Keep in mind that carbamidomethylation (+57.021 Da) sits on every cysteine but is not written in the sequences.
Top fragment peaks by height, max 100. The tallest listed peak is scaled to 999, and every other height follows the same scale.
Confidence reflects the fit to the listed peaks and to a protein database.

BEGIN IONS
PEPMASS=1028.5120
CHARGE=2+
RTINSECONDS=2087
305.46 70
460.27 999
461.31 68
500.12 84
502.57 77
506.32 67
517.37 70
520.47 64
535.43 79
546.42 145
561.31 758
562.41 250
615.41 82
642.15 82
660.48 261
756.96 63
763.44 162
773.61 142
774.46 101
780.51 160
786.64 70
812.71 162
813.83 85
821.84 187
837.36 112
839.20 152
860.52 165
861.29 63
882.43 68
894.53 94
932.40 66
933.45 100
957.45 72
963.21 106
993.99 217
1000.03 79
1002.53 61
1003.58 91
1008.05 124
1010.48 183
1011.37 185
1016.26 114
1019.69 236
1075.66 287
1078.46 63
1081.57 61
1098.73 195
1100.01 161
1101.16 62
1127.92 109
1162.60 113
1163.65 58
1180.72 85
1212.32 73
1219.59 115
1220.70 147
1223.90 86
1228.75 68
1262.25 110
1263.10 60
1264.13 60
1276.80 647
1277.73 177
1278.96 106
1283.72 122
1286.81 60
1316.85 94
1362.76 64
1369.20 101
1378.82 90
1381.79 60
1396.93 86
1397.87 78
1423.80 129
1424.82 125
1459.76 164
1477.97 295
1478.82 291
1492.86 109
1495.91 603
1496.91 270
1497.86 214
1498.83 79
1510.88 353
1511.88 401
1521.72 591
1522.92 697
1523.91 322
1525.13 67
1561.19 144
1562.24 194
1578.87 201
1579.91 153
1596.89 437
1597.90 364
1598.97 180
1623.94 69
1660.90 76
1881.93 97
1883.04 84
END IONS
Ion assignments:
| m/z | ion |
|---|---|
| 460.27 | y4 |
| 561.31 | y5 |
| 660.48 | y6 |
| 773.61 | y7 |
| 860.52 | y8 |
| 1075.66 | y11 |
| 1162.60 | y12 |
| 1219.59 | y13 |
| 1276.80 | y14 |
| 1423.80 | y15 |
| 1510.88 | y16 |
| 1623.94 | y17 |
| 812.71 | y17²⁺ |
| 546.42 | b5 |
| 780.51 | b7 |
| 837.36 | b8 |
| 894.53 | b9 |
| 1283.72 | b14 |
| 1396.93 | b15 |
| 1495.91 | b16 |
| 1596.89 | b17 |
| 1881.93 | b20 |
| 1492.86 | y16-H2O |
| 615.41 | b6-H2O |
| 1378.82 | b15-H2O |
| 1477.97 | b16-H2O |
| 1578.87 | b17-H2O |
| 1019.69 | prec-H2O²⁺ |
| 461.31 | y4 isotope |
| 562.41 | y5 isotope |
| 1163.65 | y12 isotope |
| 1277.73 | y14 isotope |
| 1397.87 | b15 isotope |
| 1424.82 | y15 isotope |
| 1478.82 | b16-H2O isotope |
| 1496.91 | b16 isotope |
| 1511.88 | y16 isotope |
| 1579.91 | b17-H2O isotope |
| 1597.90 | b17 isotope |
| 1883.04 | b20 isotope |
Assignment: FDGIISFGGSGGTSLVTPGMR
Posterior probability: 0.99
Could also be: none in contention
Modifications: none | Calculated mass: 2055.0095 Da | Precursor error: -0.0 ppm | Intensity explained: 56% | Cleavages seen: 13 of 20 | Precursor neutral mass: 2055.009 Da | Order taken from the database: F1-I4, G11-T13, P18-M20

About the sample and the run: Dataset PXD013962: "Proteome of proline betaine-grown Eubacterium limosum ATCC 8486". Species: Eubacterium limosum. The proteins underwent trypsin digestion. Acquisition instrument: Orbitrap Fusion. MS2 resolution: low (0.5 m/z tolerance).